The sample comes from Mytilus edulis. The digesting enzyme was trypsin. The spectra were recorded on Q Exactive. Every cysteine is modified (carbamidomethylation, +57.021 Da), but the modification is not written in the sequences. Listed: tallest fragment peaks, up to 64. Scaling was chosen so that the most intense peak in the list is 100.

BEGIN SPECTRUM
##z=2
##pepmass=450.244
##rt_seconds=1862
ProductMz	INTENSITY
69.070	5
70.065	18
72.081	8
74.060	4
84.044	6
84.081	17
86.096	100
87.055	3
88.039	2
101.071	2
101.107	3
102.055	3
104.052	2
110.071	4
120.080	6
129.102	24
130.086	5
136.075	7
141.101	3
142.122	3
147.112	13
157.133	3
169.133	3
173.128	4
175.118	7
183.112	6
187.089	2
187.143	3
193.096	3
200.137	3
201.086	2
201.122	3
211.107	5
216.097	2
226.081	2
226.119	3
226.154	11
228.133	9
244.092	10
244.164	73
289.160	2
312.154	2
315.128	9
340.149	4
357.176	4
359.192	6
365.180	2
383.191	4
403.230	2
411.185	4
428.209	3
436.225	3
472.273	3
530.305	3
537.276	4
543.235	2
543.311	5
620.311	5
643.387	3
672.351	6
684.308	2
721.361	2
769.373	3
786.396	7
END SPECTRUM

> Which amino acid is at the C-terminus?
Lysine (K).

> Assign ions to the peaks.
147.112 y1 +K
244.164 y2 +P
472.273 y4 +DI
428.209 b4
543.235 b5 +D
129.102 y1-H2O
130.086 y1-NH3
226.154 y2-H2O
411.185 b4-NH3
70.065 imm P
84.081 imm K-NH3
86.096 imm L/I
88.039 imm D
101.107 imm K

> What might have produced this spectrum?
#1 SPDKDIPK (prob. 95%)